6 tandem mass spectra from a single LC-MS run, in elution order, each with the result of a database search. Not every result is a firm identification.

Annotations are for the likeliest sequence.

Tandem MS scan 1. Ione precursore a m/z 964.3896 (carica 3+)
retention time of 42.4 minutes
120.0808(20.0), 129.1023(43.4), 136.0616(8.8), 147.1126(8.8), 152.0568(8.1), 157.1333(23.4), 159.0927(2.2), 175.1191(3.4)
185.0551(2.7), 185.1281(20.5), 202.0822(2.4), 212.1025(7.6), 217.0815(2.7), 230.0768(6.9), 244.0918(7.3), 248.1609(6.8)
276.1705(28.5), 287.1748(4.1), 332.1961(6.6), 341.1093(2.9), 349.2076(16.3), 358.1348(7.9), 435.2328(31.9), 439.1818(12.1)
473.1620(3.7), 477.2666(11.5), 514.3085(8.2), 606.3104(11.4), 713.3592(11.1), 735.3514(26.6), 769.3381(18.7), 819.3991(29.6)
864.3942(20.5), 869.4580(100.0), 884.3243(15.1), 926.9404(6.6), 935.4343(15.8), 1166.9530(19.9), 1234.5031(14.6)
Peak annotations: 120.0808: imm F; 129.1023: y(1)-H2O; 147.1126: y(1); 157.1333: a(2); 185.1281: b(2); 248.1609: y(2); 332.1961: b(3); 349.2076: y(3); 439.1818: int PPED; 477.2666: y(4); 606.3104: y(5); 735.3514: y(6); 864.3942: y(7); 935.4343: y(8); 1234.5031: y(11)-H3PO4
Candidate: ALFKPPEDSQDDESDS[Phospho]DAEEEQTTK (low, 40%); alternatively ALFKPPEDSQDDES[Phospho]DSDAEEEQTTK (very low, 30%); alternatively ALFKPPEDS[Phospho]QDDESDSDAEEEQTTK (very low, 20%)
Positional isomers that this scan does not fully resolve.
Protein: THO complex subunit 5 (THOC5, Q13769)
Protein's organism: Homo sapiens
Another precursor seems to contribute: NDQDTWDYTNPNLSGQGDPGSNPNKR (3+, m/z 964.09): 175.1191: y(1); 230.0768: b(2); 358.1348: b(3); 473.1620: b(4); 514.3085: y(4); 869.4580: y(8)

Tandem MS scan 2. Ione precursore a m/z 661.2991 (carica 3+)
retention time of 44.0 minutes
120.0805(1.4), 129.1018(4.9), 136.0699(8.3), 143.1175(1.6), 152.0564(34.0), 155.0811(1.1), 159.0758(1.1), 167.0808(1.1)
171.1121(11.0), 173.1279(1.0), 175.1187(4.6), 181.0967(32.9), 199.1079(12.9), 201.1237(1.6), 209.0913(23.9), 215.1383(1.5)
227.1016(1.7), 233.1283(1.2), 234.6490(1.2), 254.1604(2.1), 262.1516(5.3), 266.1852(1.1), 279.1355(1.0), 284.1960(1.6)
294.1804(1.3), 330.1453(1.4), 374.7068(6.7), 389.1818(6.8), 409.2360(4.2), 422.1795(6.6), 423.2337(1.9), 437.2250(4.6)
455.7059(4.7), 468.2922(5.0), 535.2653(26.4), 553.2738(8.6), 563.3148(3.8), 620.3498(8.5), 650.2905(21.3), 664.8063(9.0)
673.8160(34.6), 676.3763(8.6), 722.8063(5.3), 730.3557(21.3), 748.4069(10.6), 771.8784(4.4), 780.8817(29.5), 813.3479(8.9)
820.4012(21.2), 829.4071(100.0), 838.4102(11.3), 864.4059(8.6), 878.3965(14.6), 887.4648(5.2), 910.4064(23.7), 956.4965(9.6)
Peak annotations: 175.1187: y(1); 199.1079: a(2); 209.0913: b(2)-H2O; 215.1383: int TI; 227.1016: b(2); 254.1604: int RP; 262.1516: y(2); 422.1795: y(3); 455.7059: y(7)^2; 468.2922: int PTIR; 535.2653: y(4); 650.2905: y(5); 673.8160: y(11)-H3PO4^2; 676.3763: b(6)-H2O; 722.8063: y(11)^2; 730.3557: y(12)-H3PO4^2; 780.8817: y(13)-H3PO4^2; 813.3479: y(6); 829.4071: y(14)-H3PO4^2; 878.3965: y(14)^2; 887.4648: b(8)-H2O; 910.4064: y(7)
Candidate: EPPTIRPNS[Phospho]PYDLC[Carbamidomethyl]SR (high, 99%)
Molecular formula: C81H129N24O30PS
Share of listed intensity explained: 62%
Protein: Ubiquitin carboxyl-terminal hydrolase 28 (USP28, Q96RU2)
Protein's organism: Homo sapiens
Stretches of unproven order: E1-P2, P3-I5, R6-S9

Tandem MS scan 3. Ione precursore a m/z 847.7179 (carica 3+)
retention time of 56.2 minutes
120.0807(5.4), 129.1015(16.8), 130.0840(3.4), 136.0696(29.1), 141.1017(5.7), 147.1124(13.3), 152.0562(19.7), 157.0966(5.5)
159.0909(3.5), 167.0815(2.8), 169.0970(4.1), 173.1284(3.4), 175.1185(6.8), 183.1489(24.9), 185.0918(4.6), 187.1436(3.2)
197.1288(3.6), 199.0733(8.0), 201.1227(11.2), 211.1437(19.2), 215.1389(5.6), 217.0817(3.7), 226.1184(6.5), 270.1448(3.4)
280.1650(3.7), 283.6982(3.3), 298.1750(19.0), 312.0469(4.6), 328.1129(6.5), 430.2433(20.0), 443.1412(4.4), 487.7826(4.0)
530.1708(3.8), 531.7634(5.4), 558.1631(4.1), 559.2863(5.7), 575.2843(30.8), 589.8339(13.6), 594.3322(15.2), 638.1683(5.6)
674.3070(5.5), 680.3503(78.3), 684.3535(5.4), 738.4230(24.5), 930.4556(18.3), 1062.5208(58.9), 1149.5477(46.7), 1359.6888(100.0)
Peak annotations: 129.1015: y(1)-H2O; 130.0840: y(1)-NH3; 141.1017: a(2); 147.1124: y(1); 157.0966: int PS-CO; 159.0909: imm W; 167.0815: int PS-H2O; 169.0970: b(2); 173.1284: int SL-CO; 183.1489: int PI-CO; 185.0918: int PS; 197.1288: int VP; 201.1227: int SL; 211.1437: int PI; 217.0817: int SE; 280.1650: int PIS-H2O; 298.1750: int PIS; 430.2433: y(3); 531.7634: y(8)^2; 559.2863: y(4); 575.2843: y(9)^2; 674.3070: y(5); 680.3503: y(11)^2; 1062.5208: y(8); 1149.5477: y(9); 1359.6888: y(11)
Candidate: APSEEDSLS[Phospho]SVPISPYKDEPWK (very low, 25%); alternatively APSEEDS[Phospho]LSSVPISPYKDEPWK (very low, 25%); alternatively APS[Phospho]EEDSLSSVPISPYKDEPWK (very low, 20%); alternatively APSEEDSLSS[Phospho]VPISPYKDEPWK (very low, 15%)
Positional isomers that this scan does not fully resolve.
Protein: Small ribosomal subunit protein mS40 (MRPS18B, Q9Y676)
Protein's organism: Homo sapiens

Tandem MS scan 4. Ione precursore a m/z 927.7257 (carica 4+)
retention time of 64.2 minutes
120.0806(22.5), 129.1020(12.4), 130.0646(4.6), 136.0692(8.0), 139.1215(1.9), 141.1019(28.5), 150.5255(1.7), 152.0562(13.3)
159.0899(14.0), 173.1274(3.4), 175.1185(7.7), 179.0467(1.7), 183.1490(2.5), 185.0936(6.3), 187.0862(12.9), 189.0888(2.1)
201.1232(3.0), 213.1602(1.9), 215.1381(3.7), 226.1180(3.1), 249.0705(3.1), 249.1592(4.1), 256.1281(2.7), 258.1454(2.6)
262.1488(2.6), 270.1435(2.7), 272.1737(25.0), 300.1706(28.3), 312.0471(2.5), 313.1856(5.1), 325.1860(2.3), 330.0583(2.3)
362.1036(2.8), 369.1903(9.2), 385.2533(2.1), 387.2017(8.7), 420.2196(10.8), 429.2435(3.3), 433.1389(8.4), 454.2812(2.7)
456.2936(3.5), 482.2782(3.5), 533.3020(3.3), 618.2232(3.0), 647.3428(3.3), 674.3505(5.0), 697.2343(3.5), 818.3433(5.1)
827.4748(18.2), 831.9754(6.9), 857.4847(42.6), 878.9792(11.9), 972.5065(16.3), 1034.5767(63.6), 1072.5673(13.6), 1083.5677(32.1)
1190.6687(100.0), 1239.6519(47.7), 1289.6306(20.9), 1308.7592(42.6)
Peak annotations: 159.0899: imm W; 173.1274: int SL-CO; 175.1185: y(1); 185.0936: int PS; 201.1232: int SL; 256.1281: int PSA; 258.1454: int EK; 272.1737: y(2); 300.1706: b(2); 313.1856: int PSK; 362.1036: int DDM; 369.1903: b(3)-H2O; 385.2533: y(3); 387.2017: b(3); 433.1389: int DDMA; 456.2936: y(4); 482.2782: b(4)-H2O; 827.4748: y(8); 831.9754: y(16)^2; 1034.5767: y(21)-H3PO4^2; 1083.5677: y(21)^2; 1190.6687: y(24)-H3PO4^2; 1239.6519: y(24)^2; 1308.7592: y(13)
Candidate: LWSLGQDDMAIPSKPPAAS[Phospho]PEKPSALLGNSLALPR (fairly high, 90%)
Molecular formula: C162H264N43O52PS
Share of listed intensity explained: 61%
Protein: DENN domain-containing protein 1A (DENND1A, Q8TEH3)
Protein's organism: Homo sapiens
Stretches of unproven order: L1-W2, L4-I11, P12-K14, P15-S19, P20-K22, P23-L27, G28-L31

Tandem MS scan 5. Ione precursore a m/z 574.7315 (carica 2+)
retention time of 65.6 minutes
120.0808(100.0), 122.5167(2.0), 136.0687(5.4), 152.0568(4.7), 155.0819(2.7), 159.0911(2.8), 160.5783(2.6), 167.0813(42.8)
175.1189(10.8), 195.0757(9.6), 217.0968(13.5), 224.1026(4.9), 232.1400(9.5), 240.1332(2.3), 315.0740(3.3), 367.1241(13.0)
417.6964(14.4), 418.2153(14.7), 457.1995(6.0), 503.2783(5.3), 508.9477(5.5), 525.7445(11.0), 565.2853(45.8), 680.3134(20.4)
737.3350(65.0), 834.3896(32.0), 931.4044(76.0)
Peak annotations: 120.0808: imm F; 155.0819: int PG; 159.0911: imm W; 175.1189: y(1); 217.0968: b(2)-H3PO4; 232.1400: y(2); 315.0740: b(2); 417.6964: y(7)^2; 418.2153: y(3); 525.7445: parent-H3PO4^2; 565.2853: y(4); 680.3134: y(5); 737.3350: y(6); 834.3896: y(7)
Candidate: FS[Phospho]PGDFWGR (high, 99%)
Molecular formula: C51H66N13O16P
Share of listed intensity explained: 66%
Protein: Ribosomal protein S6 kinase beta-1 (RPS6KB1, P23443)
Protein's organism: Homo sapiens
Stretches of unproven order: F1-S2

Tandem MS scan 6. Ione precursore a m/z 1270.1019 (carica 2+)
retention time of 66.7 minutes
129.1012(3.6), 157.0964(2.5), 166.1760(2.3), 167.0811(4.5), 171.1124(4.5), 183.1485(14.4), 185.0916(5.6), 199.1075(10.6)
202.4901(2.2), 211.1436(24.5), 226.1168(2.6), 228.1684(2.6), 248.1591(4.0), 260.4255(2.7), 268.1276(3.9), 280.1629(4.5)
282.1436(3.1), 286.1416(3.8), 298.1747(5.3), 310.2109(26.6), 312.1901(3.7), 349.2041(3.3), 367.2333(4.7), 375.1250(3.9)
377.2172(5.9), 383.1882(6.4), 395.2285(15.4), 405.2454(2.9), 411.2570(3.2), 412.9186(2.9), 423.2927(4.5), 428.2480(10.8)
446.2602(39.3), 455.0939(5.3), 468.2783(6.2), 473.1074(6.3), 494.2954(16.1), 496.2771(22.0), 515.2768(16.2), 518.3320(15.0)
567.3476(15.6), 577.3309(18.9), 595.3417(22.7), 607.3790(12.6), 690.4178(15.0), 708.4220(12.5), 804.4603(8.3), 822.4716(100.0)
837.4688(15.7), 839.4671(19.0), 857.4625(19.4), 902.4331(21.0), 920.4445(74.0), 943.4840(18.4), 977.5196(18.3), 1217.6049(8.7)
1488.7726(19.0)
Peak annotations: 129.1012: y(1)-H2O; 157.0964: int PS-CO; 167.0811: int PS-H2O; 171.1124: a(2); 183.1485: int PL-CO; 185.0916: int PS; 199.1075: b(2); 211.1436: int PL; 248.1591: y(2); 268.1276: b(3)-H2O; 280.1629: int SPL-H2O; 282.1436: int PSP; 286.1416: b(3); 298.1747: int SPL; 310.2109: int PLV; 349.2041: y(3); 383.1882: b(4); 395.2285: int PSPL; 423.2927: int PLVL; 428.2480: y(4)-H2O; 446.2602: y(4); 468.2783: a(5); 494.2954: int PSPLV; 496.2771: b(5); 515.2768: y(5)-H3PO4; 567.3476: a(6); 577.3309: b(6)-H2O; 595.3417: b(6); 607.3790: int PSPLVL; 690.4178: b(7)-H2O; 708.4220: b(7); 822.4716: y(8)-H3PO4; 837.4688: b(8); 902.4331: y(8)-H2O; 920.4445: y(8); 977.5196: b(10)-H2O
Candidate: TPSPLVLEGTIEQSS[Phospho]PPLS[Phospho]PTTK (medium, 75%); alternatively TPSPLVLEGT[Phospho]IEQSSPPLS[Phospho]PTTK (very low, 15%); alternatively TPSPLVLEGTIEQS[Phospho]SPPLS[Phospho]PTTK (very low, 10%)
Positional isomers that this scan does not fully resolve.
Protein: Lymphocyte-specific protein 1 (LSP1, P33241)
Protein's organism: Homo sapiens

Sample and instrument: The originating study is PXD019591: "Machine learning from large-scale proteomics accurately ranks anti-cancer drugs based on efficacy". Sample organism: Homo sapiens. Sample conditions: material: cancer cell line. The proteins underwent trypsin digestion. Measured on Q Exactive Plus.